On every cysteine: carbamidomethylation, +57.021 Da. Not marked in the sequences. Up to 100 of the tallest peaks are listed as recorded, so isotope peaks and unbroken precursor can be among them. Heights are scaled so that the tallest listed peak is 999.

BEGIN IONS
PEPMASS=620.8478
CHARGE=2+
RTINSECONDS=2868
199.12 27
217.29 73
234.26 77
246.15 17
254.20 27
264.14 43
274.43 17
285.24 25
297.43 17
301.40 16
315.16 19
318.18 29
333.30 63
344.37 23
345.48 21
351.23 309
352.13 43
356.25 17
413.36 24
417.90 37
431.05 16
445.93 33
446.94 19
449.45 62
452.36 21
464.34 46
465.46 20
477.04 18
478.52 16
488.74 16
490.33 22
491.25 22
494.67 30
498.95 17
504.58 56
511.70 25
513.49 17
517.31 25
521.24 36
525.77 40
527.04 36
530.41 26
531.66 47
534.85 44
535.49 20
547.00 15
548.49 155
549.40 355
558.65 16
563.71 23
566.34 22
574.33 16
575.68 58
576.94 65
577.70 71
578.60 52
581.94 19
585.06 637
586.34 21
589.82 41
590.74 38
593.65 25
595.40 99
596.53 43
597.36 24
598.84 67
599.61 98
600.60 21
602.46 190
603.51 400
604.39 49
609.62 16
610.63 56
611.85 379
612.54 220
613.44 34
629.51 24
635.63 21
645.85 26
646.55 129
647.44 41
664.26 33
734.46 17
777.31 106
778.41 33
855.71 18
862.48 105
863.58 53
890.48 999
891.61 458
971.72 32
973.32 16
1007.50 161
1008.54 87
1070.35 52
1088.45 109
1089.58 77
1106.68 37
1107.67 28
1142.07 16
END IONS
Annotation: 254.20 (y2); 351.23 (y3); 464.34 (y4); 595.40 (y5); 1007.50 (y8); 585.06 (y9++); 234.26 (b2); 517.31 (b4); 646.55 (b5); 777.31 (b6); 890.48 (b7); 1088.45 (b9); 333.30 (y3-H2O); 217.29 (b2-NH3); 862.48 (a7); 611.85 (precursor-H2O++); 352.13 (y3 13C); 596.53 (y5 13C); 647.44 (b5 13C); 778.41 (b6 13C); 891.61 (b7 13C); 1008.54 (y8 13C); 1089.58 (b9 13C)
Peptide matches:
1. AR[+6.0201]PWEMLPTK[+6.0201] [confident]
Modifications: a heavy SILAC label on R2 and a heavy SILAC label on K10
Precursor mass error: -2.1 ppm
Matched intensity: 54%
Precursor neutral mass: 1239.681 Da
Stretches of unproven order: P3-W4

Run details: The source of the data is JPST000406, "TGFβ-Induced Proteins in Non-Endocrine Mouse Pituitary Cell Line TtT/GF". This one is from Mus musculus. Sample details: strain: TtT/GF; material: cultured cells; silac mix: vehicle (light) and TGFβ (heavy); fraction: fraction 23. Peptides were generated by digestion with trypsin. Tandem mass spectra were obtained on LTQ Orbitrap. Fragment masses are of low resolution, good to about 0.5 m/z.